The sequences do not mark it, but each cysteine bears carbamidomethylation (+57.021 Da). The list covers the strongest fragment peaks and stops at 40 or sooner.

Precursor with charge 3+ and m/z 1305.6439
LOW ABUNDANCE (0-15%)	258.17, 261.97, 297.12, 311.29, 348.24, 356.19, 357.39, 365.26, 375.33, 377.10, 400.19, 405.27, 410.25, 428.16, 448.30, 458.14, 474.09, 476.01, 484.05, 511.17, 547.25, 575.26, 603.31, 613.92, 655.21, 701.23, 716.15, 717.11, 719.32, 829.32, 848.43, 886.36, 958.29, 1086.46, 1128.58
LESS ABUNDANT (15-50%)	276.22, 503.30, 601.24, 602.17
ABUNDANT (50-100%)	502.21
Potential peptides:
1. AGVSLM[+15.9949]GSPNYVELFQQQIDHIQSQGIEIDVPEEK	90%
Mods: oxidation on M6; Chemical formula: C171H268N44O59S; Theoretical neutral mass: 3913.9044 Da; Matched intensity: 61%; Backbone bonds with an ion: 11 of 34; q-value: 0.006; From protein: Putative esterase YitV (yitV, P70948); Protein positions: 134-168; Precursor neutral mass: 3913.910 Da
Matched peaks: y2 276.22, y3 405.27, y4 502.21, y5 601.24, y6 716.15, y7 829.32, y8 958.29, y10 1128.58, b5 428.16, b6 575.26, b8 719.32, y2-H2O 258.17, b4-H2O 297.12, b5-H2O 410.25, b8-H2O 701.23, a5 400.19, y4 13C 503.30, y5 13C 602.17

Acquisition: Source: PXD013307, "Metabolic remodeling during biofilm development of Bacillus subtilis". The sample was obtained from Bacillus subtilis subsp. subtilis NCIB 3610 = ATCC 6051 = DSM 10. Conditions of this sample: strain: NCIB 3610; material: pellicle biofilm cells; time: 32 h. Protease used: trypsin. Fragment ions were generated by HCD. Fragment tolerance: 0.5 m/z.